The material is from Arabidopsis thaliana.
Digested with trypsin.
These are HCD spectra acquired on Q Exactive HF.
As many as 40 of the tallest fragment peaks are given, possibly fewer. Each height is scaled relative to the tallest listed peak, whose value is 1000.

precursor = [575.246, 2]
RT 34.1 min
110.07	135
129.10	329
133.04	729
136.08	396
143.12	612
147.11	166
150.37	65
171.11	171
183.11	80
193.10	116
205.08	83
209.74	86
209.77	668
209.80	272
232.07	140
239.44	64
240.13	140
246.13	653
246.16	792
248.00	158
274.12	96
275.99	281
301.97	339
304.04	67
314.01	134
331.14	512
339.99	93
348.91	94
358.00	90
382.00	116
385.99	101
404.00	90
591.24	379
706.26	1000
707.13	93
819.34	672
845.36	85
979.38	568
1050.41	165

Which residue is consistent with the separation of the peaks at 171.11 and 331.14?
The gap comes to 160.03. The residue that fits is cysteine (C) with carbamidomethylation, residue mass 160.03.

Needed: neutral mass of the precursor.
The calculation (m/z − 1.00728) × 2 returns 1148.477 Da.

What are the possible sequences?
* VAC[Carbamidomethyl]LDDN[Deamidated]DAR - 95%

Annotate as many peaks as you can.
246.16 is y(2) +AR | 591.24 is y(5) +DN[Deamidated]D | 706.26 is y(6) +D | 819.34 is y(7) +L | 979.38 is y(8) +C[Carbamidomethyl] | 1050.41 is y(9) +A | 171.11 is b(2) +VA | 331.14 is b(3) +C[Carbamidomethyl] | 143.12 is a(2) | 232.07 is AC[Carbamidomethyl] internal | 246.13 is C[Carbamidomethyl]L-CO internal | 274.12 is C[Carbamidomethyl]L internal | 133.04 is imm(C(cam))